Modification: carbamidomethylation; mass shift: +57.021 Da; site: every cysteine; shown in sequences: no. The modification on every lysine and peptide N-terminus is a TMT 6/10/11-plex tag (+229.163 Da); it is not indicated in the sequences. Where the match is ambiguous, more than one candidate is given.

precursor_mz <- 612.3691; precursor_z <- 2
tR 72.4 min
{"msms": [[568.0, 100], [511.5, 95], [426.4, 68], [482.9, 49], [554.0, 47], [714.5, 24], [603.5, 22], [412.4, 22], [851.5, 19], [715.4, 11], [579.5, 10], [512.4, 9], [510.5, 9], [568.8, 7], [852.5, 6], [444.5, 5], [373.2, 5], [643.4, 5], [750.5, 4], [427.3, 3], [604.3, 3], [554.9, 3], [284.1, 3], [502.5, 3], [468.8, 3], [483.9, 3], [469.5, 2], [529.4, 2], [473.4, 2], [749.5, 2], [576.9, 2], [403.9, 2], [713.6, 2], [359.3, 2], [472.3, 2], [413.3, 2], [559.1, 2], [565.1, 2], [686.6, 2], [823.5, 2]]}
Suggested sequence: SVLNAHLGLA [high]
Modified residues: only the fixed ones | Formula: C52[13C]4H95N14[15N]O15 | Precursor error: -0.0 ppm | Bond coverage: 6 of 9 | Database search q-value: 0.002 | Source protein: Shikimate dehydrogenase (NADP(+)) (aroE, Q31KC2) | Location: 279-288 | Organism: Synechococcus elongatus | Residues whose order the peaks leave open: S1-L3, G8-L9
Peaks accounted for: 373.2 = y4+; 426.4 = b6++; 482.9 = b7++; 511.5 = b8++ or b3-H2O+; 529.4 = b3+; 568.0 = b9++; 603.5 = precursor-H2O++; 643.4 = b4+; 714.5 = b5+; 715.4 = b5+ isotope; 851.5 = b6+; 852.5 = b6+ isotope

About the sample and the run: The sample material stems from Synechococcus elongatus PCC 7942 = FACHB-805. Pellet and supernatant proteins chloroform-methanol extracted, trypsin digested, TMT labelled and fractionated; nano C18 Reprosil column, 180 min ACN gradient, Orbitrap Fusion Lumos DDA top20 HCD. Sample conditions: strain: PCC 7942; time: dusk; extract: soluble supernatant fraction. Digested with trypsin. Precursors were fragmented using CID; instrument: Orbitrap Fusion Lumos. Fragments were measured at unit resolution, so match them within 0.5 m/z.